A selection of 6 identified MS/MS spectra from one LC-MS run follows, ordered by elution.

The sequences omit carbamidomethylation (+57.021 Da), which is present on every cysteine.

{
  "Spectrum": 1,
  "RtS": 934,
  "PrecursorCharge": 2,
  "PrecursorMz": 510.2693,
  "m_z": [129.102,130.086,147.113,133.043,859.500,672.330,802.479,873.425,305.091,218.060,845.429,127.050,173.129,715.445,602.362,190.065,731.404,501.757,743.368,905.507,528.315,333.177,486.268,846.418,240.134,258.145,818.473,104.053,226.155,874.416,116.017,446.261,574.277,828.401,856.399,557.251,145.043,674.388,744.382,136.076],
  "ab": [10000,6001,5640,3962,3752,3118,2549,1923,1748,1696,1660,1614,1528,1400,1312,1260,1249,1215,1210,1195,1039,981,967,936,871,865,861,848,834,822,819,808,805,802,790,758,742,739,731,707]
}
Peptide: CGSIRLGEK (confidence 0.99)
Mass error: +1.1 ppm | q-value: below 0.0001
Peaks accounted for: 147.113 [y1], 333.177 [y3], 446.261 [y4], 602.362 [y5], 715.445 [y6], 802.479 [y7], 859.500 [y8], 218.060 [b2], 305.091 [b3], 574.277 [b5], 744.382 [b7], 873.425 [b8], 129.102 [y1-18], 130.086 [y1-17], 258.145 [y2-18], 557.251 [b5-17], 856.399 [b8-17], 133.043 [a1], 190.065 [a2], 845.429 [a8], 501.757 [parent-17(2+)]

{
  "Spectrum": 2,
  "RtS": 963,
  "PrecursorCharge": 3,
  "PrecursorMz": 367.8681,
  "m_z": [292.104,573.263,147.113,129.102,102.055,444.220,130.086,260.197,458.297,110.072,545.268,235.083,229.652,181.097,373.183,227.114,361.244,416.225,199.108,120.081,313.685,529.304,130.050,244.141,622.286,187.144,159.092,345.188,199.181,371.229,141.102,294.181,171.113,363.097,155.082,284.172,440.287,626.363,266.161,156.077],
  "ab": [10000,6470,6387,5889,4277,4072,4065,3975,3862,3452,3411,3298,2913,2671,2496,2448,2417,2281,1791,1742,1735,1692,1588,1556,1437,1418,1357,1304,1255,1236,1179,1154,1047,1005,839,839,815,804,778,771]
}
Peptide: SREAEAPTLK (confidence 0.99)
Mass error: -0.1 ppm | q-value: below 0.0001
Peaks accounted for: 147.113 [y1], 260.197 [y2], 361.244 [y3], 458.297 [y4], 229.652 [y4(2+)], 244.141 [b2], 373.183 [b3], 444.220 [b4], 573.263 [b5], 129.102 [y1-18], 130.086 [y1-17], 440.287 [y4-18], 227.114 [b2-17], 345.188 [a3], 416.225 [a4], 545.268 [a5], 171.113 [int. PT-28], 181.097 [int. PT-18], 199.108 [int. PT], 102.055 [imm(E)]

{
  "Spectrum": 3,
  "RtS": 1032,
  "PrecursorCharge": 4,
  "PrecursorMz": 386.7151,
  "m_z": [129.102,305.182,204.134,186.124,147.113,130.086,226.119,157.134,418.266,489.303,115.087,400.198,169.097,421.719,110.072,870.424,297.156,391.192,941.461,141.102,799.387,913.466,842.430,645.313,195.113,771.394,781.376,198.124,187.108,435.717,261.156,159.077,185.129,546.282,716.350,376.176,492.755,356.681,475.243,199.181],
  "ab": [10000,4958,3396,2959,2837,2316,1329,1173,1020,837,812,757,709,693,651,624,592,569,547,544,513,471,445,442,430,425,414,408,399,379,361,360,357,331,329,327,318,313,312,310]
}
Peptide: GKPQAVRCSAAITGK (confidence 0.99)
Mass error: +0.8 ppm | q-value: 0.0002
Peaks accounted for: 147.113 [y1], 204.134 [y2], 305.182 [y3], 418.266 [y4], 489.303 [y5], 186.124 [b2], 492.755 [b9(2+)], 129.102 [y1-18], 130.086 [y1-17], 187.108 [y2-17], 169.097 [b2-17], 157.134 [int. AI-28], 159.077 [int. SA], 185.129 [int. AI], 198.124 [int. PQ-28], 226.119 [int. PQ], 297.156 [int. PQA]

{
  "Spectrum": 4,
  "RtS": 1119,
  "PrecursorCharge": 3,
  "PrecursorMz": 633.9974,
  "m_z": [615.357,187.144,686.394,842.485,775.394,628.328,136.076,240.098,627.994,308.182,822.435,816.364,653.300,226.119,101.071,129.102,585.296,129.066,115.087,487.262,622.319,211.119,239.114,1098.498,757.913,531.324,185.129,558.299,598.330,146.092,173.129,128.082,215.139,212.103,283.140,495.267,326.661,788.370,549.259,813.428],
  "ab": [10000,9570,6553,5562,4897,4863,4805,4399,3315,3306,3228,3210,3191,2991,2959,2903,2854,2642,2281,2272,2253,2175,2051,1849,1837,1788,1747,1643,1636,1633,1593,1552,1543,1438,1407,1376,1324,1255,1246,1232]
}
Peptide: QQEQRYPQGVAPQRSK (confidence 0.90)
Mass error: -0.4 ppm | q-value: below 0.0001
Peaks accounted for: 615.357 [y5], 308.182 [y5(2+)], 686.394 [y6], 842.485 [y8], 757.913 [y13(2+)], 822.435 [y14(2+)], 129.102 [y1-18], 598.330 [y5-17], 813.428 [y14-18(2+)], 239.114 [b2-18], 240.098 [b2-17], 653.300 [b5-17], 326.661 [b5-18(2+)], 816.364 [b6-17], 1098.498 [b9-17], 549.259 [b9-18(2+)], 101.071 [a1], 627.994 [parent-18(3+)], 628.328 [parent-17(3+)], 226.119 [int. PQ], 283.140 [int. PQG], 136.076 [imm(Y)]

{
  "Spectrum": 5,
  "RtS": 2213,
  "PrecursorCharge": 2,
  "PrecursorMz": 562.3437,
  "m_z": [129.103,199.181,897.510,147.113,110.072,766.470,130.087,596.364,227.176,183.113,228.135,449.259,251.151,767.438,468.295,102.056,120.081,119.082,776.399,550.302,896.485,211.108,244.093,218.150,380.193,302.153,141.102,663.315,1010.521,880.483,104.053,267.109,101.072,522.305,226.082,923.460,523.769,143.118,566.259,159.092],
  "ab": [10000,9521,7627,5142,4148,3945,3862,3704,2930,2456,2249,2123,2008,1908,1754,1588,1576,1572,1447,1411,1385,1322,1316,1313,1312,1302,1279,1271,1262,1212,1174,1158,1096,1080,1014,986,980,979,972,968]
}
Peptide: LIMGIGHRVK (confidence 0.90)
Mass error: +2.9 ppm | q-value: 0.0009
Peaks accounted for: 147.113 [y1], 596.364 [y5], 766.470 [y7], 897.510 [y8], 449.259 [y8(2+)], 227.176 [b2], 129.103 [y1-18], 130.087 [y1-17], 880.483 [y8-17], 199.181 [a2], 228.135 [int. GIG], 302.153 [int. IMG], 104.053 [imm(M)], 110.072 [imm(H)]

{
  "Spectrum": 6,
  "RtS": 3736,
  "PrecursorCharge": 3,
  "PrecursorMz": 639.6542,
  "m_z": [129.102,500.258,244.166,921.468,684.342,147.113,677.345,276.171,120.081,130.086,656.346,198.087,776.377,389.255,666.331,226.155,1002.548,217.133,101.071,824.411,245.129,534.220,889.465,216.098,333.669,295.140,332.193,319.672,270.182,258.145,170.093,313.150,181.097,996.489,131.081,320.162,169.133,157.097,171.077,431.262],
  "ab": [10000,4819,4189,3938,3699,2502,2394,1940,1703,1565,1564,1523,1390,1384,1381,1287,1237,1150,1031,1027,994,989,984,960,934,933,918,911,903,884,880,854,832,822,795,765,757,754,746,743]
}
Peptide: QRTNPSPTNPFSSDLQK (confidence 0.90)
Mass error: +1.0 ppm | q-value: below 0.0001
Peaks accounted for: 147.113 [y1], 677.345 [y6], 824.411 [y7], 921.468 [y8], 500.258 [b4], 684.342 [b6], 996.489 [b9], 129.102 [y1-18], 130.086 [y1-17], 258.145 [y2-17], 666.331 [b6-18], 333.669 [b6-18(2+)], 101.071 [a1], 656.346 [a6], 295.140 [int. TNP-18], 313.150 [int. TNP], 534.220 [int. PFSSD], 120.081 [imm(F)]
Probable second peptide in the scan: FKLITEDVQGK (2+), giving 276.171 [b2], 332.193 [y3], 389.255 [b3], 431.262 [y4], 776.377 [y7], 889.465 [y8], 1002.548 [y9]

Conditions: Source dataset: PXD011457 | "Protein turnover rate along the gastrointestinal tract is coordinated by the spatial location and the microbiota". The sample derives from Mus musculus. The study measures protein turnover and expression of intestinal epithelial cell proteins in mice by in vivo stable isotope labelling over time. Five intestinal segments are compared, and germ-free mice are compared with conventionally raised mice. The sample: fraction: SAX fraction pH 11. Peptides were generated by digestion with trypsin. The method of fragmentation was HCD.